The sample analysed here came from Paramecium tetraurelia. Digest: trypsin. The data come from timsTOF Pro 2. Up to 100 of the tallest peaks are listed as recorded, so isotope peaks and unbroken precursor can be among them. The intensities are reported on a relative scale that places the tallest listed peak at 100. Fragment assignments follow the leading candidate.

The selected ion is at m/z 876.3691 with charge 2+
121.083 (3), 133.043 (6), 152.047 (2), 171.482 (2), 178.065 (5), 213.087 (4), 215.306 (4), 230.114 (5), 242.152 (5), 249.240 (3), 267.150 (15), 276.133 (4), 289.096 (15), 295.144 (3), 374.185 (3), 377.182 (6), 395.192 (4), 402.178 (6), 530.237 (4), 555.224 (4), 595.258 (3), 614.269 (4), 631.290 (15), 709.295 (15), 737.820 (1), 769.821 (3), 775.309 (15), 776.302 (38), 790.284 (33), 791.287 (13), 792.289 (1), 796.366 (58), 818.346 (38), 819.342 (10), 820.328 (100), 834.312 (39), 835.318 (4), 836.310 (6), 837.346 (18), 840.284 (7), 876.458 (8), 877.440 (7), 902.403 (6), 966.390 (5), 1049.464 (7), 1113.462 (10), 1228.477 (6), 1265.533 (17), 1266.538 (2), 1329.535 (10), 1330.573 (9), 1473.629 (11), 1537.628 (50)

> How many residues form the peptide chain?
It contains 14 residues.

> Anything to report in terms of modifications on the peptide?
Yes, it carries oxidation on M12.

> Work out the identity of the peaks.
267.150 a2; 295.144 b2; 377.182 internal FQT; 595.258 y5; 709.295 y6; 820.328 y7-NH3; 837.346 y7; 966.390 y8; 1049.464 y9-CH4SO; 1113.462 y9; 1228.477 y10; 1265.533 y11-CH4SO; 1266.538 y11-CH4SO iso1; 1329.535 y11

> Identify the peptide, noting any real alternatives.
FFQTDFEQNGSM[Oxidation]ER, probability 99%

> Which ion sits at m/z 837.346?
m/z 837.346, ion y7, the last 7 residues (QNGSMER), charge 1+.

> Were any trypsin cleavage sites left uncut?
It has none.